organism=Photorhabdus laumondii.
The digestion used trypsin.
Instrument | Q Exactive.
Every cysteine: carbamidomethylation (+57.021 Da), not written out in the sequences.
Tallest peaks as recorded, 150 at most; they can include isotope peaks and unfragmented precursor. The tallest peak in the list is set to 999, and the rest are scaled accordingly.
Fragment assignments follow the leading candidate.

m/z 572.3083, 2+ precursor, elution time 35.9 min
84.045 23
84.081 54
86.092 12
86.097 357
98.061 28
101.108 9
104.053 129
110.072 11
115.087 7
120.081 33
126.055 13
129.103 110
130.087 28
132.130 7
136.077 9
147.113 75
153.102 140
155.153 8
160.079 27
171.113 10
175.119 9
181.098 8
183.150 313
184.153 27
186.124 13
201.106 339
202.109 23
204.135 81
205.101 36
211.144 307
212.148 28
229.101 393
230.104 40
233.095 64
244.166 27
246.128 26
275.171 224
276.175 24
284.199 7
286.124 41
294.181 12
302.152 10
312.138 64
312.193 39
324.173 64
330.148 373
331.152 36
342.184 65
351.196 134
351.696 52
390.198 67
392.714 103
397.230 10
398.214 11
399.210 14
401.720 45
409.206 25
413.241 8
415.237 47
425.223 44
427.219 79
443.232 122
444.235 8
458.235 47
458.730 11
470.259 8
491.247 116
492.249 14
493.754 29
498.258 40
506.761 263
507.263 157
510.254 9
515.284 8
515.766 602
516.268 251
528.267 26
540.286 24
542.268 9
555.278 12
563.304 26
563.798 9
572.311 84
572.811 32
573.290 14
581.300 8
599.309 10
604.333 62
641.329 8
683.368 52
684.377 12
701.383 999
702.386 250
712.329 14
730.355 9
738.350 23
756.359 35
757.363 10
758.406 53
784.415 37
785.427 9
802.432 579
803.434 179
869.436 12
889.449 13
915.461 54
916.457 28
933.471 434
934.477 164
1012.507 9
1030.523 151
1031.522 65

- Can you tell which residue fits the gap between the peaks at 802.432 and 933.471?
  It works out to 131.039, which fits methionine (M) (residue mass 131.040).

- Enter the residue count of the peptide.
  Length: 11 residues.

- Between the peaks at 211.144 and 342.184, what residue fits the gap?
  The separation is 131.040, consistent with methionine (M) at residue mass 131.040.

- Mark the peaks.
  y1 +K 147.113; y2 +G 204.135; y3 +A 275.171; y4 +D 390.198; y5 +T 491.247; y5^2 246.128; y6 +L 604.333; y7 +P 701.383; y7^2 351.196; y8 +T 802.432; y8^2 401.720; y9 +M 933.471; y10 +P 1030.523; y10^2 515.766; b2 +LP 211.144; b3 +M 342.184; b4 +T 443.232; b5 +P 540.286; y1-18 129.103; y1-17 130.087; y2-18 186.124; y7-18 683.368; y8-18 784.415; y8-18^2 392.714; y9-18 915.461; y9-18^2 458.235; y9-17^2 458.730; y10-18 1012.507; y10-18^2 506.761; b3-18 324.173; b4-18 425.223; a2 183.150; a4 415.237; precursor-18^2 563.304; precursor-17^2 563.798; precursor^2 572.311; internal PM-28 201.106; internal MT-28 205.101; internal PM 229.101; internal MT 233.095; internal TPL-18 294.181; internal PMT-18 312.138; internal TPL 312.193; internal PMT 330.148; internal TPLT 413.241; internal PLTD 427.219; internal PLTDA 498.258; internal PLTDAG 555.278; internal PMTPLT 641.329; K-17 immonium 84.081; L/I immonium 86.097; K immonium 101.108; M immonium 104.053; a2+i 184.153; internal PM-28+i 202.109; b2+i 212.148; internal PM+i 230.104; y3+i 276.175; internal PMT+i 331.152; y7^2+i 351.696; b4+i 444.235; y5+i 492.249; y10-18^2+i 507.263; y10^2+i 516.268; precursor^2+i 572.811; y7-18+i 684.377; y7+i 702.386; y8-18+i 785.427; y8+i 803.434; y9-18+i 916.457; y9+i 934.477; y10+i 1031.522

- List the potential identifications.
  LPMTPLTDAGK (99%)

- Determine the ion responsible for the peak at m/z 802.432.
  m/z 802.432 corresponds to y8, i.e. the last 8 residues (TPLTDAGK), charge 1+.